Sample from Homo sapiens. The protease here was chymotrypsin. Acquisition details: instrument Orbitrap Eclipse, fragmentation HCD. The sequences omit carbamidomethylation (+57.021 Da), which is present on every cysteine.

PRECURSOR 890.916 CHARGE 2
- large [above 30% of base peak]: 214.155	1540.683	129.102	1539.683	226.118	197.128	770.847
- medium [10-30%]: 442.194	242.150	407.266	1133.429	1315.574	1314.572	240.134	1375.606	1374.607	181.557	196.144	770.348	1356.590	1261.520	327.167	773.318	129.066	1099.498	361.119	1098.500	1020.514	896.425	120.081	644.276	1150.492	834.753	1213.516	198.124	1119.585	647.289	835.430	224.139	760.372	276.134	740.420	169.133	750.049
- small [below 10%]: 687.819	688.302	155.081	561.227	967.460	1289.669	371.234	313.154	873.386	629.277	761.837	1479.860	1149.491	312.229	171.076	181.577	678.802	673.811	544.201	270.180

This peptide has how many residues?
15 residues in total.

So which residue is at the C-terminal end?
Phenylalanine [F].

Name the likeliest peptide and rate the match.
#1 QIPQTDMAECAEKLF: 99%

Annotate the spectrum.
120.081 (immonium F), 214.155 (a2), 224.139 (b2-H2O), 242.150 (b2), 327.167 (PQT internal), 361.119 (AEC internal), 407.266 (y3), 442.194 (PQTD internal), 644.276 (PQTDMA internal), 761.837 (y13-NH3^2), 770.348 (y13^2), 770.847 (y13^2+i), 896.425 (y7), 967.460 (y8), 1098.500 (y9), 1099.498 (y9+i), 1213.516 (y10), 1314.572 (y11), 1315.574 (y11+i), 1539.683 (y13), 1540.683 (y13+i)

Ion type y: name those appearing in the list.
y3, y7, y8, y9, y10, y11 and y13.

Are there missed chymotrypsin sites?
Total missed: 1 (after L14).